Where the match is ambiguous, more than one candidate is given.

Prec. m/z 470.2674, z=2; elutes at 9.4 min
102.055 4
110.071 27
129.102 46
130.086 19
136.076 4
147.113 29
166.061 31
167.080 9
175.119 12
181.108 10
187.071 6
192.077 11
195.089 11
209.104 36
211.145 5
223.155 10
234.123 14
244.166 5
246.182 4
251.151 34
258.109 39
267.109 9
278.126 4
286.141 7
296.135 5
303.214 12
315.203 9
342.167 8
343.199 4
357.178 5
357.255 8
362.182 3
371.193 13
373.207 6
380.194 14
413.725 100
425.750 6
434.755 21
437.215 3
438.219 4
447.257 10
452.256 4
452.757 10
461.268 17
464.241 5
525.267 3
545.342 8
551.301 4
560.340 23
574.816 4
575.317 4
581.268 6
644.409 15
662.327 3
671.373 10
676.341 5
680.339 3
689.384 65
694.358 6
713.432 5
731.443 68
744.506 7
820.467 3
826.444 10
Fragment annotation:
102.06  immonium E
110.07  immonium H
129.10  y1-H2O
130.09  y1-NH3
147.11  y1
223.16  a2
246.18  y2
251.15  b2
267.11  internal-HE
315.20  y3-H2O
357.18  internal-ELGG
362.18  b3-H2O
373.21  y4-NH3
380.19  b3
413.73  y8²⁺
437.22  internal-HELG
447.26  y5
560.34  y6
671.37  y7-H2O
676.34  b7-H2O
689.38  y7
694.36  b7
826.44  y8
Peptide: IHELGGSVK
Probability: 99%
Also possible: -
Modifications: none
Calculated mass: 938.5185 Da
Precursor mass error: +1.8 ppm
Intensity explained: 50%
Bonds covered: 6 of 8
Organism: Methanococcus maripaludis
Measured neutral mass: 938.520 Da
Stretches of unproven order: G5-S7

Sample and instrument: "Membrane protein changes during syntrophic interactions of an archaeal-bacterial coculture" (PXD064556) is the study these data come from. The study's record names Nitratidesulfovibrio vulgaris str. Hildenborough and Methanococcus maripaludis S2. Recorded for this sample: treatment: monoculture; material: whole cells; medium: CCMA medium, anaerobic, 37 °C; time: stationary phase. For digestion, trypsin was used. The instrument was Orbitrap Exploris 480, and the fragmentation method was HCD.